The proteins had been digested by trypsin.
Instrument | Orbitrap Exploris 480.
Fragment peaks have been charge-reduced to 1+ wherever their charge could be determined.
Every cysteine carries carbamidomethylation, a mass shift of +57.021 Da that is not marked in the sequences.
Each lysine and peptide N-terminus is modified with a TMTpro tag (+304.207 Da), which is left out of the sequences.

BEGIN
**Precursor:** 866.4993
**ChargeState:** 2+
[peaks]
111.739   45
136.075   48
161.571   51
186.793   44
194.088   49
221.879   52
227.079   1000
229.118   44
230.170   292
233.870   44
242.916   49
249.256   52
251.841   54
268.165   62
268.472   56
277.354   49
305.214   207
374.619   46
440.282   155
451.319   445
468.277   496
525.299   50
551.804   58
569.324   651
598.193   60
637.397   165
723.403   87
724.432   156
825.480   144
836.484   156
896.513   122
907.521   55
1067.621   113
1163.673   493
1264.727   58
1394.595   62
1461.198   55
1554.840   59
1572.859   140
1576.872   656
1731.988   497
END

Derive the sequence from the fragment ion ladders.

Precursor: m/z 866.4993; charge: 2+; neutral mass: 1730.984 Da.

In the y series, reading runs from the C-terminus and begins at water plus a proton (19.018):
y1 451.319: +432.301 = K(+304.21)
y2 637.397: +186.078 = W
y3 724.432: +87.035 = S
y4 825.480: +101.048 = T
y5 896.513: +71.033 = A
y? 1163.673: +267.160 = an open gap
y? 1264.727: +101.054 = T
Going from the last y ion to the whole peptide (MH+): 467.26 = Y with the terminal +304.21

b ladder as read from the N-terminus, with a proton (1.007) as the base:
b1 468.277: +467.270 = Y with the terminal +304.21
b2 569.324: +101.047 = T
b4 723.403: +154.079 = maybe G + P; order not shown
b5 836.484: +113.081 = L/I
b6 907.521: +71.037 = A

Combined: YT[gap 154.079]LATSWK. These steps give only the mass of each gap. L is written for L/I.

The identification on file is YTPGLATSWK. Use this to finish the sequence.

The gap of 154.079 is PG, calculated 154.074.
Whole peptide: calculated 1730.985 Da, measured 1730.984.

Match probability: 99%
Fragment assignments:
mz,ion
136.075,Imm-Y
268.165,internal PGL
305.214,intact tag
440.282,a1
451.319,y1
468.277,b1
525.299,y7-NH3++
569.324,b2
637.397,y2
723.403,b4
724.432,y3
825.480,y4
836.484,b5
896.513,y5
907.521,b6
1163.673,y8
1264.727,y9
1731.988,precursor